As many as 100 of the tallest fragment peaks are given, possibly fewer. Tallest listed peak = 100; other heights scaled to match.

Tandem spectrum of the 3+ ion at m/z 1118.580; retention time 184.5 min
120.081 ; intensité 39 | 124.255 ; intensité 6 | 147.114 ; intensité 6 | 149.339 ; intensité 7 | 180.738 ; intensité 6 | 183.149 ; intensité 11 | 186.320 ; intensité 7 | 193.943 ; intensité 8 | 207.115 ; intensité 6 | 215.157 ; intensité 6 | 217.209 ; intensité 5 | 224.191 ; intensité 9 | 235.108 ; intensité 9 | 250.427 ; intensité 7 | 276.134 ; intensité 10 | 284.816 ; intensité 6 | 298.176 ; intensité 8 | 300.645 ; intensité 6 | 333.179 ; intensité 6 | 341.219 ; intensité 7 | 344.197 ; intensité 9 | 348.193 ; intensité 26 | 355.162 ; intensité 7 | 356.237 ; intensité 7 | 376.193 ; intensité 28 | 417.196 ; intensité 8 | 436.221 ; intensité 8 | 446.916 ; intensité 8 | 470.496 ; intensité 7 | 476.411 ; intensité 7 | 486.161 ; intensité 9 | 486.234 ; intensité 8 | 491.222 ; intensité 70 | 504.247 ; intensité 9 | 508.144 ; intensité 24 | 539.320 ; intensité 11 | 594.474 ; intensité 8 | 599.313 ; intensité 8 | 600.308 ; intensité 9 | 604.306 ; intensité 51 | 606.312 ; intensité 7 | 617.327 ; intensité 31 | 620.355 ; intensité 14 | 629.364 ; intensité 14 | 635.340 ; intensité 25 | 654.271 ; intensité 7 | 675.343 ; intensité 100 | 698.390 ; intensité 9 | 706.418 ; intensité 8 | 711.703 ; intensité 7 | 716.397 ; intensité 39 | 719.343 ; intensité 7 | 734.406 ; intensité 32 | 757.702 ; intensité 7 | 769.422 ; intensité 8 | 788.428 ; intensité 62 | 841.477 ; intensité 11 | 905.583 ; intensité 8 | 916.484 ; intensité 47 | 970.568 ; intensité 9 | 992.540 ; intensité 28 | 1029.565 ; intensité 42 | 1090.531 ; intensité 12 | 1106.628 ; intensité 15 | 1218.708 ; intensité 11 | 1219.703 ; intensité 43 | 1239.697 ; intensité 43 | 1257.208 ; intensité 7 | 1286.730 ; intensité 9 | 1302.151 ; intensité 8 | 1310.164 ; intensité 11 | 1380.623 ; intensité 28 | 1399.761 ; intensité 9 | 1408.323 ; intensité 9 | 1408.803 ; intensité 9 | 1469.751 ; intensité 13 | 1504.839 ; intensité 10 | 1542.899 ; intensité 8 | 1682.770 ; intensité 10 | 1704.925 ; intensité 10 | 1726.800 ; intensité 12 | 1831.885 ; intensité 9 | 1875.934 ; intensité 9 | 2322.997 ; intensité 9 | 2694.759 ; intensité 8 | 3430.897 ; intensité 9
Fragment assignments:
y3 +NSR 376.193
y4 +D 491.222
y5 +I 604.306
y6 +A 675.343
y7 +I 788.428
y8 +Q 916.484
y9 +L 1029.565
y11 +PI 1239.697
y11^2 620.355
y13 +DD 1469.751
y23^2 1310.164
b6 635.340
b7 +V 734.406
b5-H2O 504.247
b6-H2O 617.327
b7-H2O 716.397
internal SF 235.108
internal QF 276.134
internal PSL 298.176
internal LSF 348.193
internal PSLLQ 539.320
immonium F 120.081
Likeliest peptide: SSLSFLVPSLLQFTFSEDDPILQIAIDNSR as its M+1 isotope
Certainty: 0.85
Next best: something else - 0.15
Intensity explained: 54%
Protein match: Nuclear pore complex protein Nup155 (NUP155, O75694)
Residues: 259-288
Protein's organism: Homo sapiens
Precursor neutral mass: 3352.718 Da (M+1 peak)
Order taken from the database: S1-L6, P8-E17, P20-I21, N28-R30

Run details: Species of origin: Homo sapiens. Sample conditions: strain: K562; material: nuclear fraction; extract: total protein; method: nanoLC-MS/MS Q Exactive Plus, data-dependent. Proteolysis: trypsin. Fragmentation type: HCD.